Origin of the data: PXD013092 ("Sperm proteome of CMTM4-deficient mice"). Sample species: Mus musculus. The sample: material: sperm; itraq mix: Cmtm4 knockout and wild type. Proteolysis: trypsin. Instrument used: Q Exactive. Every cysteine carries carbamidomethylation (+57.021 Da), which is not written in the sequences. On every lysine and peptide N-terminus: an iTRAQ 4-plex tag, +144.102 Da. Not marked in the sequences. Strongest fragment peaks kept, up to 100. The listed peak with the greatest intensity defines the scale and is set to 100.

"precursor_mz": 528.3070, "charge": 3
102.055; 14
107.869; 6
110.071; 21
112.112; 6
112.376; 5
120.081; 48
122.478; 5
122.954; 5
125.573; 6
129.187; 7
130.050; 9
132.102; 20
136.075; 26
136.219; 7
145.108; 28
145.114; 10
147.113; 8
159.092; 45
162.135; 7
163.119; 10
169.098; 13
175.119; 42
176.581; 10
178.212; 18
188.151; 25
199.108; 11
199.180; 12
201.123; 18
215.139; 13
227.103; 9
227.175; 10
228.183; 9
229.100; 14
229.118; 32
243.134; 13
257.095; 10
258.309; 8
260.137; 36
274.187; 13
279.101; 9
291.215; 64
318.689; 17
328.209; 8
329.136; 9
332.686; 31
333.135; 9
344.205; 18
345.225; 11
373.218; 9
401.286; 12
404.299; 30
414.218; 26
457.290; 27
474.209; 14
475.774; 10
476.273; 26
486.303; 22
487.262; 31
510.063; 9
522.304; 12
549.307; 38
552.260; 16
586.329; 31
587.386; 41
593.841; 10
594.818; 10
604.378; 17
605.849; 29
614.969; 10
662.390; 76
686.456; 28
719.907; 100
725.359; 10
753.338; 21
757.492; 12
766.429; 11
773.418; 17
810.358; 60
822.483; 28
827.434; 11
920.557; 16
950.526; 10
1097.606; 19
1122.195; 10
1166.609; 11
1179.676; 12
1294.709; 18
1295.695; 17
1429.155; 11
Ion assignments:
m/z 291.215: y1
m/z 404.299: y2
m/z 822.483: y6
m/z 950.526: y7
m/z 475.774: y7++
m/z 1097.606: y8
m/z 549.307: y8++
m/z 605.849: y9++
m/z 662.390: y10++
m/z 260.137: b1
m/z 373.218: b2
m/z 486.303: b3
m/z 274.187: y1-NH3
m/z 345.225: a2
m/z 522.304: parent-H2O+++
m/z 120.081: imm. F
m/z 145.108: cleaved tag
Best hit: DLLFQPVAELK with a sodium ion in place of a proton (+21.982 Da) (unlocalised) (prob. 0.90)
Source protein: ATP-dependent 6-phosphofructokinase, platelet type (Pfkp, Q9WUA3) | Position in protein: 725-735 | Species: Mus musculus